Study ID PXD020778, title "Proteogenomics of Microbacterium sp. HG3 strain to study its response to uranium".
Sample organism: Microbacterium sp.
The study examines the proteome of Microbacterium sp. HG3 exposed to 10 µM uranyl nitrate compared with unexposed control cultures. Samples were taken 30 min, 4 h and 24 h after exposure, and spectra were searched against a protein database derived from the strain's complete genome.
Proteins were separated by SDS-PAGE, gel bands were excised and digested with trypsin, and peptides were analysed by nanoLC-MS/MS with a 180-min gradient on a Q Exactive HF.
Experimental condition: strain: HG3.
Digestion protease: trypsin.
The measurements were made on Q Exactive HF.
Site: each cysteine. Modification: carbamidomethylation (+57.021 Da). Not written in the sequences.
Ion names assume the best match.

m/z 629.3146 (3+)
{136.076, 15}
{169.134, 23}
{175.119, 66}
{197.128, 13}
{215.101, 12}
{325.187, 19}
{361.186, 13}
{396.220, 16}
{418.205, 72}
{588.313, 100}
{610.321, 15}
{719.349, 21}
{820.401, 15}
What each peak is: 175.119 [y1]; 361.186 [y3]; 418.205 [y4]; 588.313 [y6]; 719.349 [y7]; 820.401 [y8]; 215.101 [b2]; 610.321 [b6]; 169.134 [internal PV-28]; 197.128 [internal PV]; 325.187 [internal PVQ]
Proposed sequence: VDPVQAVLDETMGLGADR
P(correct): 0.90
Modified residues: none
Formula: C79H132N22O29S
Calculated monoisotopic mass: 1884.9251 Da
Precursor error: -1.7 ppm
Cleavages seen: 8 of 17
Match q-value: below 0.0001
Neutral mass: 1884.922 Da
Order taken from the database: V1-D2, P3-A6, V7-E10, G13-L14, A16-D17